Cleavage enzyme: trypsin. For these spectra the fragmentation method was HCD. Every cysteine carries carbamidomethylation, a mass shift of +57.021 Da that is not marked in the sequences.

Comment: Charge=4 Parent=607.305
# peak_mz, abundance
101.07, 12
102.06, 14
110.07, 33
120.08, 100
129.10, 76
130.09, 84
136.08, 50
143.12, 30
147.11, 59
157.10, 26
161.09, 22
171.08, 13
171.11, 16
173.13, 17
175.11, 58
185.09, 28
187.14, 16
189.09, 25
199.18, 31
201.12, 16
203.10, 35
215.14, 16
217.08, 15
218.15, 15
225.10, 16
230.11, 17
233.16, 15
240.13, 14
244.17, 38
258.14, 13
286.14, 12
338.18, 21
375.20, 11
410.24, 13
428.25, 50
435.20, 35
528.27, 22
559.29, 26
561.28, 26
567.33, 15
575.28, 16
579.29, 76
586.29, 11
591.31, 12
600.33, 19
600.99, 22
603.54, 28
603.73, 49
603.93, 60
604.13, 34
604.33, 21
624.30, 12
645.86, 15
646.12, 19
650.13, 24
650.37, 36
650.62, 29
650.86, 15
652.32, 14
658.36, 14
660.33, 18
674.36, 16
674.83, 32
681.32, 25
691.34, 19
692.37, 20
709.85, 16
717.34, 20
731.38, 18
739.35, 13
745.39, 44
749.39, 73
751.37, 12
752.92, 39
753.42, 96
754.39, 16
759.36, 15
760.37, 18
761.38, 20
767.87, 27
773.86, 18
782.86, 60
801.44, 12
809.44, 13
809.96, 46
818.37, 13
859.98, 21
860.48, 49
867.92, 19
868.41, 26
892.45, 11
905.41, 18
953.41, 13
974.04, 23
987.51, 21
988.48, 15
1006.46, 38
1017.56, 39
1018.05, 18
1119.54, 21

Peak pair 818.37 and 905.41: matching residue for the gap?
The gap amounts to 87.04; the matching residue is serine (S) at residue mass 87.03.

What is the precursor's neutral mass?
Computed: 2425.191 Da. Method: (m/z − 1.00728) × 4.

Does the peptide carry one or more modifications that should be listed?
No modification to report.

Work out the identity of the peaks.
* 147.11 = y1
* 624.30 = y5
* 681.32 = y6
* 818.37 = y7
* 905.41 = y8
* 1006.46 = y9
* 1119.54 = y10
* 674.83 = y12²⁺
* 739.35 = y13²⁺
* 782.86 = y14²⁺
* 867.92 = y16²⁺
* 225.10 = b2
* 338.18 = b3
* 579.29 = b6
* 692.37 = b7
* 749.39 = b8
* 375.20 = b8²⁺
* 129.10 = y1-H2O
* 130.09 = y1-NH3
* 230.11 = y4-H2O²⁺
* 773.86 = y14-H2O²⁺
* 561.28 = b6-H2O
* 674.36 = b7-H2O
* 731.38 = b8-H2O
* 240.13 = internal SGL-H2O
* 258.14 = internal SGL
* 101.07 = immonium Q
* 102.06 = immonium E
* 110.07 = immonium H
* 120.08 = immonium F

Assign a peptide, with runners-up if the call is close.
HSLPSGLGLSETQITSHGFDNTK
Chance of being right: 99%
Lower-ranked matches: none close

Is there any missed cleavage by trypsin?
No, none.

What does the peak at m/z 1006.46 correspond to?
You are looking at y9 at m/z 1006.46, which corresponds to the last 9 residues (TSHGFDNTK), charge 1+.

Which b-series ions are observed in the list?
b2, b3, b6, b7 and b8.

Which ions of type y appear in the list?
y1, y5, y6, y7, y8, y9, y10, y12, y13, y14 and y16.